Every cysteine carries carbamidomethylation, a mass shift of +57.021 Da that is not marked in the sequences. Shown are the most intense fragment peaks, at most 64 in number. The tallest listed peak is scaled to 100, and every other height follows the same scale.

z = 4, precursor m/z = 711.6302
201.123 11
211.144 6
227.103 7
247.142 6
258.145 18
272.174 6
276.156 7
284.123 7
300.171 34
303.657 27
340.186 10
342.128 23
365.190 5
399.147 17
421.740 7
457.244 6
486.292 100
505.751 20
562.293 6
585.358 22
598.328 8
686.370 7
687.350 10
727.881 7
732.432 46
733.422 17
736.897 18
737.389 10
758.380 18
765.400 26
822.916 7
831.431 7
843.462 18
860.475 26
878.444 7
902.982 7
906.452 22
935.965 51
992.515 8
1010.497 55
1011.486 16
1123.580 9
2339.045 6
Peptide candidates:
* VDNKIIRPSANYTGPEDLQFVPIEK: probable
Modified residues: none
Monoisotopic mass: 2842.4865 Da
Precursor error: +1.8 ppm
Matched intensity: 60%
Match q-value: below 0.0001
Source protein: Citrate synthase (VL15_13380, A0A0J5ZXT2)
Location: 365-389
Peak assignments:
| m/z | ion |
|---|---|
| 486.29 | y4 |
| 935.97 | b17++ |
| 732.43 | y6 |
| 765.40 | b14++ |
| 860.48 | y7 |
| 342.13 | internal PED |
| 585.36 | y5 |
| 843.46 | y7-NH3 |
| 736.90 | b13++ |
| 258.15 | y2-H2O |
| 399.15 | internal GPED |
| 340.19 | internal PIE |
| 992.52 | b18++ |
| 727.88 | b13-H2O++ |
| 686.37 | b12++ |
| 284.12 | internal GPE |
| 421.74 | y7-H2O++ |
| 276.16 | y2 |
| 227.10 | internal PE |
| 878.44 | b16++ |
| 211.14 | internal PI |
| 247.14 | internal FV |
| 457.24 | b4 |

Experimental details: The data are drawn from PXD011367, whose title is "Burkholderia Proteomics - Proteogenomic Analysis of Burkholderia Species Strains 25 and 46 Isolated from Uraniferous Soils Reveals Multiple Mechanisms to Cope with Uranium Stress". The specimen is from Burkholderia sp. H5.7(2011). Sample details: strain: SRS-46; genome: SAMN08567954; material: cells; treatment: uranyl nitrate; dose: 1000 µM uranium; time: 1 day; medium: 4 M medium with 0.04% yeast extract. The proteins underwent trypsin digestion. Mass spectrometer: Q Exactive.